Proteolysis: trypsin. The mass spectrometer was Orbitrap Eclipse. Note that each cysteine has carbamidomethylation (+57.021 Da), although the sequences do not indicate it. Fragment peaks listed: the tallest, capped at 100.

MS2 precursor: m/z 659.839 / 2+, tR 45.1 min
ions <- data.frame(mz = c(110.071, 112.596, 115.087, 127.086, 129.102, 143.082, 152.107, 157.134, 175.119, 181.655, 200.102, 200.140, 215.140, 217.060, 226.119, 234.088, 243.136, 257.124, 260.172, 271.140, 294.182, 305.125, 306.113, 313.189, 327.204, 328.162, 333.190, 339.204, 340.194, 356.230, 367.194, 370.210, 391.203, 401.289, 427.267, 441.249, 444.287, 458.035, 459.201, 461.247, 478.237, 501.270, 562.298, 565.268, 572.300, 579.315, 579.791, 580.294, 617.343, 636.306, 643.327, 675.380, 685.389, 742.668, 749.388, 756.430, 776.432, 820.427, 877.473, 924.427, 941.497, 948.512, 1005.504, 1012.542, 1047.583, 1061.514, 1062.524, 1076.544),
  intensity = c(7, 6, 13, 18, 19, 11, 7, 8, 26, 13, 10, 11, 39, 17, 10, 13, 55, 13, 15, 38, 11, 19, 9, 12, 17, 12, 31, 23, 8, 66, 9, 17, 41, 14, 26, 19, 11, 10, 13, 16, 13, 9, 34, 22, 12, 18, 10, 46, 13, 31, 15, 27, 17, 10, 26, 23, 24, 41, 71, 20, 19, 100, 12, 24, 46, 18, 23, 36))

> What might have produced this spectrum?
1. LEAGQALASSPM[Oxidation]K (high, 99%)

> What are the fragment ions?
129.10 [y1-H2O], 215.14 [a2], 243.14 [b2], 257.12 [int. AGQ], 313.19 [int. QAL], 327.20 [y3-CH4SO], 328.16 [int. AGQA], 391.20 [y3], 478.24 [y4], 501.27 [y5-CH4SO], 565.27 [y5], 636.31 [y6], 685.39 [y7-CH4SO], 749.39 [y7], 820.43 [y8], 1005.50 [y10], 1012.54 [y11-CH4SO], 1076.54 [y11]
Probably co-isolated: AAQVATTLTGTQR (2+, m/z 659.36): 143.08 [b2], 175.12 [y1], 271.14 [b3], 370.21 [b4], 441.25 [b5], 461.25 [y4], 562.30 [y5], 675.38 [y6], 756.43 [b8], 776.43 [y7], 877.47 [y8], 948.51 [y9], 1047.58 [y10]